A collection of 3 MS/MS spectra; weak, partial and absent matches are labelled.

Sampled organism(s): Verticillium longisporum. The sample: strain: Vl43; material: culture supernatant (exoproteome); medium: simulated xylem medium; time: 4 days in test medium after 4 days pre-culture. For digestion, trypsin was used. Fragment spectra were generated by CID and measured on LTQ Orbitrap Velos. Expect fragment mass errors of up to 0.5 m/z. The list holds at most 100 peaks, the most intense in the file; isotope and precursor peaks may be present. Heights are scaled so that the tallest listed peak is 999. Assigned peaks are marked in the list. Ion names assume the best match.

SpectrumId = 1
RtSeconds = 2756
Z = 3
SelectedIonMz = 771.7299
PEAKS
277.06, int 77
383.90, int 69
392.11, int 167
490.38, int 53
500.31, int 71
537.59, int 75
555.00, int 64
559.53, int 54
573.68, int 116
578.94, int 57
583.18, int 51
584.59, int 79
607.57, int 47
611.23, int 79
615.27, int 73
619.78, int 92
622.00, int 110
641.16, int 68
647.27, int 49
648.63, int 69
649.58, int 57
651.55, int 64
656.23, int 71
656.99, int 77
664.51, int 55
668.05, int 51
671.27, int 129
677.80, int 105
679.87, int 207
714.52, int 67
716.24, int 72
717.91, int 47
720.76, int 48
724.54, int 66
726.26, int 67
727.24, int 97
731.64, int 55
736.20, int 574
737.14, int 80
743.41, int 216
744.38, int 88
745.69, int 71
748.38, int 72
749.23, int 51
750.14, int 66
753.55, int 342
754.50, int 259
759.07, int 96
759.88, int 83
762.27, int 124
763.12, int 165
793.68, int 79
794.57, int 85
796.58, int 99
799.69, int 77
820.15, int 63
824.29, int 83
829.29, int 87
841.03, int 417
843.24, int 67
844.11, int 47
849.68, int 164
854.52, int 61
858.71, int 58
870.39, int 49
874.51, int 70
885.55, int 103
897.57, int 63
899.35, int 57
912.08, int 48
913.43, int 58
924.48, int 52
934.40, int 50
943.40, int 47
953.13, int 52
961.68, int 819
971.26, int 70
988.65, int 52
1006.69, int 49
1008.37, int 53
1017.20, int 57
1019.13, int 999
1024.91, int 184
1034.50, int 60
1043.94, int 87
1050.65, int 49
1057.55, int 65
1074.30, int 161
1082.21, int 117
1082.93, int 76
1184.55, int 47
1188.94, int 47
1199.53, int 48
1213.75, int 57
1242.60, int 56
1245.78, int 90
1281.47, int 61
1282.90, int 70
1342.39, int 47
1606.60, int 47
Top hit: no peptide assigned

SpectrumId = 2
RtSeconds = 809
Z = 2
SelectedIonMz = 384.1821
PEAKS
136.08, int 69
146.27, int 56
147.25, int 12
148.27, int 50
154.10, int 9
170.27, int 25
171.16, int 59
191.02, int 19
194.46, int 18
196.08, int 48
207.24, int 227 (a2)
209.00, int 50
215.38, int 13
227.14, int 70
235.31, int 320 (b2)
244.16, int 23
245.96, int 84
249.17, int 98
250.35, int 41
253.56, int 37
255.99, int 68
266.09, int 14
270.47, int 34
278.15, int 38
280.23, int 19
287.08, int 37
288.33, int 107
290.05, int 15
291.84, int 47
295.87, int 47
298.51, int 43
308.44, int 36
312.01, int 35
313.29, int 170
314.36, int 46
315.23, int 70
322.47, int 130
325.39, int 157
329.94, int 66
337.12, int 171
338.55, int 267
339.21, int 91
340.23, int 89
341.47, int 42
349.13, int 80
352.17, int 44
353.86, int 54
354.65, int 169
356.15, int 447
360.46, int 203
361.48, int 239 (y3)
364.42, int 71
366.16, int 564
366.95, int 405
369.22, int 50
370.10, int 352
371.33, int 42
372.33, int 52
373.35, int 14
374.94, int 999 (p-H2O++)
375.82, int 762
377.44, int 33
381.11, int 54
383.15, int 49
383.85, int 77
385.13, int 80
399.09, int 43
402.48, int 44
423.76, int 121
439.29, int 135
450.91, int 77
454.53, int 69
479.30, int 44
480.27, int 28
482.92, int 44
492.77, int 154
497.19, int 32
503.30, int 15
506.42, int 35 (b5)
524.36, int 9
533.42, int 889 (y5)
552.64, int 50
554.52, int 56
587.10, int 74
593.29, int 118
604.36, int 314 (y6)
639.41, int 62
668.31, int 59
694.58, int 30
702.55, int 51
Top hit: YAGDVDK - 0.50

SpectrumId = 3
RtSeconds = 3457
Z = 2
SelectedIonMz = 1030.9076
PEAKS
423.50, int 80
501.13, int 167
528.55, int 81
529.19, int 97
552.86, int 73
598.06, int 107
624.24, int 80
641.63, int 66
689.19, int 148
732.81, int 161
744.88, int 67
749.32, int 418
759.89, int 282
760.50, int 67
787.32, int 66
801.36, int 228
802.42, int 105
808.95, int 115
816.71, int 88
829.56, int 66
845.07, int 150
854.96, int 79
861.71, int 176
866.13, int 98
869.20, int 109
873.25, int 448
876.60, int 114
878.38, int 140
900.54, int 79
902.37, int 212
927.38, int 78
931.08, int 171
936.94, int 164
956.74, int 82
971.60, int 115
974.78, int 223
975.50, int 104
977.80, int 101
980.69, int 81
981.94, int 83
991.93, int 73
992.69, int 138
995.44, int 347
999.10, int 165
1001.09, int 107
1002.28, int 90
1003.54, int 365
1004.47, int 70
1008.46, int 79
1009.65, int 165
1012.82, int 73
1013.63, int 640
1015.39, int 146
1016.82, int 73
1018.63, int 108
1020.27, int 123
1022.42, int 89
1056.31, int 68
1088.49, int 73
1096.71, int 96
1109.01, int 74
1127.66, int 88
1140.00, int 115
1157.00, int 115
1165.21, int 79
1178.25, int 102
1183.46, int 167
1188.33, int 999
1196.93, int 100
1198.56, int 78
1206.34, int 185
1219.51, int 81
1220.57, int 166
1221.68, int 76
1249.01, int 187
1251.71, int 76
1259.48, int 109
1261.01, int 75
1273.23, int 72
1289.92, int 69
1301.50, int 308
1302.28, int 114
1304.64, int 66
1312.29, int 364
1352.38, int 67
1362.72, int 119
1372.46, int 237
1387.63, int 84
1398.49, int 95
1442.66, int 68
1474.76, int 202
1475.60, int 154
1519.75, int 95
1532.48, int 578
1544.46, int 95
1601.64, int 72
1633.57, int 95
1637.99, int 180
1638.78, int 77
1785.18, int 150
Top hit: no confident match